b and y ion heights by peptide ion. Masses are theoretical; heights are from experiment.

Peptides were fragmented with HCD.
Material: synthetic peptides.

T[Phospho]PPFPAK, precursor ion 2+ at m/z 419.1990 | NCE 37
(147.113 25) y1
(218.150 21) y2
(280.166 4) y5(2+)
(315.203 100) y3
(328.692 11) y6(2+)
(462.271 18) y4
(559.324 28) y5
(656.377 16) y6

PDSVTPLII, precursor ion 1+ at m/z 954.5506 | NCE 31
(213.087 19) b2
(245.186 44) y2
(300.119 69) b3
(399.187 53) b4
(455.323 100) y4
(500.235 84) b5
(556.370 27) y5
(710.372 60) b7

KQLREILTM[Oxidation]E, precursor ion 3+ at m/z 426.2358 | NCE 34
(148.060 100) y1
(257.161 8) b2
(295.096 8) y2
(328.198 11) b5(2+)
(370.245 10) b3
(384.740 53) b6(2+)
(441.282 37) b7(2+)
(491.806 29) b8(2+)
(565.324 2) b9(2+)
(655.389 5) b5
(768.473 11) b6
(881.557 7) b7
(982.604 2) b8

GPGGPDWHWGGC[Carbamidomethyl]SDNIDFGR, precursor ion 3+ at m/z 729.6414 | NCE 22
(155.081 16) b2
(212.103 6) b3
(269.124 22) b4
(379.209 20) y3
(481.204 11) b6
(494.236 19) y4
(495.714 3) b9(2+)
(607.320 6) y5
(632.751 6) b12(2+)
(676.267 5) b13(2+)
(692.291 27) y12(2+)
(721.363 11) y6
(733.781 12) b14(2+)
(760.820 20) y13(2+)
(790.802 6) b15(2+)
(804.342 14) b8
(847.344 15) b16(2+)
(853.860 42) y14(2+)
(904.858 19) b17(2+)
(959.900 65) y16(2+)
(988.411 24) y17(2+)
(1006.903 6) b19(2+)
(1016.921 100) y18(2+)
(1197.495 7) y11

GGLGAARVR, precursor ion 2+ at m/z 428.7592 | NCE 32
(115.050 7) b2
(175.119 100) y1
(228.134 21) b3
(251.166 5) y4(2+)
(274.187 14) y2
(285.156 14) b4
(286.685 9) y5(2+)
(315.196 23) y6(2+)
(356.193 7) b5
(371.738 30) y7(2+)
(400.248 29) y8(2+)
(430.288 5) y3
(501.326 11) y4
(572.363 9) y5
(583.331 30) b7
(629.384 48) y6
(682.399 14) b8
(742.468 4) y7

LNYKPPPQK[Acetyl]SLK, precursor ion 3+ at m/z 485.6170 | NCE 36
(147.113 16) y1
(228.134 21) b2
(260.197 8) y2
(308.676 3) b5(2+)
(347.229 8) y3
(357.203 3) b6(2+)
(371.727 11) y6(2+)
(391.198 2) b3
(420.253 44) y7(2+)
(468.779 57) y8(2+)
(517.334 21) y4
(532.827 5) y9(2+)
(614.358 2) y10(2+)
(616.345 7) b5
(645.393 10) y5
(742.446 60) y6
(839.499 67) y7
(936.551 100) y8
(1064.646 2) y9

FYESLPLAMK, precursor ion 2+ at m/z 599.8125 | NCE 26
(147.113 2) y1
(278.153 4) y2
(280.167 1) y5(2+)
(311.139 44) b2
(349.190 5) y3
(440.182 10) b3
(462.274 1) y4
(526.278 6) y9(2+)
(527.214 3) b4
(559.327 37) y5
(640.298 2) b5
(672.411 9) y6
(759.443 46) y7
(888.486 100) y8
(1051.549 13) y9

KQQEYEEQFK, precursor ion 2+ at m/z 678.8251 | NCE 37
(147.113 86) y1
(257.161 30) b2
(294.181 100) y2
(339.166 2) b5(2+)
(385.219 16) b3
(422.240 23) y3
(514.262 20) b4
(551.282 27) y4
(605.772 9) b9(2+)
(677.325 20) b5
(680.325 20) y5
(806.368 27) b6
(843.388 23) y6
(935.411 30) b7
(972.431 14) y7
(1063.469 14) b8
(1100.490 11) y8
(1210.537 7) b9
(1228.548 5) y9

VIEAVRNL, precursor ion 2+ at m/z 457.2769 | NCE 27
(132.102 4) y1
(213.160 18) b2
(342.202 3) b3
(402.246 3) y3
(407.743 2) y7(2+)
(501.314 6) y4
(572.352 21) y5
(701.394 100) y6
(782.452 1) b7
(814.478 9) y7

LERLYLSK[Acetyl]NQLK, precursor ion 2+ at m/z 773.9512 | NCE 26
(147.113 96) y1
(243.134 27) b2
(260.197 34) y2
(388.255 10) y3
(399.235 9) b3
(502.298 14) y4
(580.327 32) b9(2+)
(644.356 100) b10(2+)
(675.382 25) b5
(759.436 14) y6
(788.466 40) b6
(875.499 11) b7
(1045.604 28) b8
(1148.667 9) y9
(1159.647 29) b9
(1287.706 58) b10

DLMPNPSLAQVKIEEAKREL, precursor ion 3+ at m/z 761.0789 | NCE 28
(132.102 2) y1
(229.118 39) b2
(360.159 6) b3
(417.246 2) y3
(545.341 1) y4
(558.325 1) y9(2+)
(616.378 1) y5
(671.888 1) y11(2+)
(707.407 4) y12(2+)
(745.420 3) y6
(763.949 2) y13(2+)
(807.465 6) y14(2+)
(855.991 71) y15(2+)
(874.463 3) y7
(913.013 11) y16(2+)
(961.539 100) y17(2+)
(987.547 3) y8
(1027.059 7) y18(2+)
(1115.642 3) y9
(1166.587 2) b11
(1413.806 1) y12

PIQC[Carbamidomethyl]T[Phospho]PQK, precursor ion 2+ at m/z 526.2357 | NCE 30
(147.113 48) y1
(211.144 81) b2
(339.203 50) b3
(372.224 100) y3
(713.269 30) y5
(841.327 42) y6
(905.359 20) b7
(954.411 71) y7

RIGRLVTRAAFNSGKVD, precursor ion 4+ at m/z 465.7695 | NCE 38
(134.045 17) y1
(233.113 11) y2
(242.161 8) b4(2+)
(318.210 4) b8(3+)
(327.214 3) b3
(341.889 1) b9(3+)
(348.237 2) b6(2+)
(365.568 2) b10(3+)
(398.761 1) b7(2+)
(414.591 4) b11(3+)
(452.605 23) b12(3+)
(476.812 2) b8(2+)
(481.616 19) b13(3+)
(500.623 49) b14(3+)
(543.322 100) b15(3+)
(621.383 6) b11(2+)
(678.405 10) b12(2+)
(721.921 2) b13(2+)
(750.431 11) b14(2+)

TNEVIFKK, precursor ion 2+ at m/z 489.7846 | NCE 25
(147.113 22) y1
(216.098 72) b2
(275.208 15) y2
(345.140 43) b3
(382.239 2) y6(2+)
(422.276 31) y3
(439.261 36) y7(2+)
(444.209 23) b4
(535.360 55) y4
(557.293 11) b5
(634.429 58) y5
(704.361 5) b6
(763.471 100) y6
(832.456 3) b7
(877.514 15) y7